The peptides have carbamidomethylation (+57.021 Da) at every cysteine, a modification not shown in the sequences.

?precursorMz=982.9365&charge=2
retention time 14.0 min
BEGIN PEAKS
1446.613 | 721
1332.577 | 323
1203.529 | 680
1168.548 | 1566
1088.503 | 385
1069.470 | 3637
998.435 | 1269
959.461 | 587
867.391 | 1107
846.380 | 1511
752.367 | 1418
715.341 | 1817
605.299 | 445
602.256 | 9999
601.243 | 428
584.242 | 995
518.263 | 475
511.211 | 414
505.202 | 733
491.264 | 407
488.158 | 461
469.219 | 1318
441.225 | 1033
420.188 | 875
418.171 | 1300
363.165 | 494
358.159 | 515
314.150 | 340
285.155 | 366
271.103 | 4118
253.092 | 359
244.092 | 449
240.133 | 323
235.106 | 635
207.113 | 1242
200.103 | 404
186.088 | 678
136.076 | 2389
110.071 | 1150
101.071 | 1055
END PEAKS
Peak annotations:
271.10	y2
418.17	y3
505.20	y4
602.26	y5
715.34	y6
846.38	y7
959.46	y8
1088.50	y9
1203.53	y10
1332.58	y11
1446.61	y12
235.11	b2
363.17	b3
420.19	b4
253.09	y2-H2O
584.24	y5-H2O
207.11	a2
186.09	int(QG)
200.10	int(AQ)
244.09	int(NE)
285.16	int(QGV)
358.16	int(DEI)
469.22	int(PSFH)
488.16	int(NEDE)
101.07	Imm-Q
110.07	Imm-H
136.08	Imm-Y
Candidate peptides:
* YAQGVNEDEIMLPSFHD (99%)
Modifications: none; Molecular formula: C86H125N21O30S; Calculated monoisotopic mass: 1963.8622 Da; Precursor mass error: -1.9 ppm; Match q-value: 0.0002; Observed mass: 1963.858 Da

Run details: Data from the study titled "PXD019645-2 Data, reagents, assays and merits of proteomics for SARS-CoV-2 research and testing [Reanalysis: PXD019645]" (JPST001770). Enzyme used for proteolysis: trypsin. The data come from Orbitrap Fusion Lumos.